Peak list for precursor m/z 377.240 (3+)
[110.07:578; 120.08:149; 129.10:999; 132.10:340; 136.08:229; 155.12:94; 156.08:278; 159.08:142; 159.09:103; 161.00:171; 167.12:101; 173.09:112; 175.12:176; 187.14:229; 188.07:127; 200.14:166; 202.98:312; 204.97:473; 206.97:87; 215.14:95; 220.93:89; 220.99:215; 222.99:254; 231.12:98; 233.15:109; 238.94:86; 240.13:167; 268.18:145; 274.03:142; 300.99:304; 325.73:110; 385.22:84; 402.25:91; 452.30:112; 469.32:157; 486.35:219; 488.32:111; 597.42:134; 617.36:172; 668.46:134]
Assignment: KRIAKATGATL, 99%
Elemental formula: C49H92N16O14 | Explained intensity: 17% | Bonds covered: 5 of 10 | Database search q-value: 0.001 | From protein: T-complex protein 1 subunit alpha (cct-1, P41988) | Position in protein: 320-330 | Organism: Caenorhabditis elegans | Order not fixed by the main ion series: K1-A4, T7-A9
Fragment assignments: y1 (132.10) | b4 (469.32) | b2-NH3 (268.18) | b6 (668.46) | b5 (597.42) | b4-NH3 (452.30) | b6-H2O 2+ (325.73) | y2 (233.15) | y2-H2O (215.14)

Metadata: Derived from Caenorhabditis elegans. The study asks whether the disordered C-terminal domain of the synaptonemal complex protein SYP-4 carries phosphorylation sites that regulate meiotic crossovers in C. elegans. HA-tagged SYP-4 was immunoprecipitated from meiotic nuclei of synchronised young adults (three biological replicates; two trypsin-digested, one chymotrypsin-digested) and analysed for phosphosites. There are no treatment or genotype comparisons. The sample: strain: syp-4::ha(ie29); gfp::cosa-1(meIs8); genotype: HA-tagged SYP-4, GFP-tagged COSA-1; material: meiotic nuclei from germline; time: young adult (48 hours after L1); medium: peptone-enriched nematode growth medium with E. coli OP50; treatment: bait: anti-HA antibody (SYP-4::HA); extract: anti-HA immunoprecipitation, in-gel digestion. Digest: chymotrypsin.